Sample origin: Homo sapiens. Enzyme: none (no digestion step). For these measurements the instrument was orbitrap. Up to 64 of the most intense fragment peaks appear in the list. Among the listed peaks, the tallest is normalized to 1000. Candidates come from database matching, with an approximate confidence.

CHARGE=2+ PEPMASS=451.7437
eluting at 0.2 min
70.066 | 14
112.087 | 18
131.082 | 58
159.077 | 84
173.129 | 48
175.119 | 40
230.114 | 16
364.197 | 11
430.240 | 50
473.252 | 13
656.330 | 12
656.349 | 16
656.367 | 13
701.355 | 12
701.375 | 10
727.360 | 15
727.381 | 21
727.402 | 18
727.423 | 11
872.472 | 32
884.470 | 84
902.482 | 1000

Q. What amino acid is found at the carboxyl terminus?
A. Arginine (R).

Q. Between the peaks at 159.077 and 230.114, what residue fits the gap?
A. The observed gap, 71.037, agrees with the residue mass of alanine (A), 71.037.

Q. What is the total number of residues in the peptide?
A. 9 amino acid residues.

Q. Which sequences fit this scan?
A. SAASRPASR (prob. 0.98)

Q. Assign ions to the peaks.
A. 902.482: parent | 159.077: b_2 | 131.082: a_2 | 430.240: y_4 | 175.119: y_1 | 727.381: y_7-NH3 | 112.087: imm R-NH3 | 230.114: b_3 | 656.349: y_6-NH3 | 70.066: imm P | 473.252: b_5 | 364.197: y_7-NH3++

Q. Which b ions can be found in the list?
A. b2, b3 and b5.

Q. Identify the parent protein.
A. Coiled-coil-helix-coiled-coil-helix domain-containing protein 10, mitochondrial (CHCHD10, Q8WYQ3), residues 7 to 15.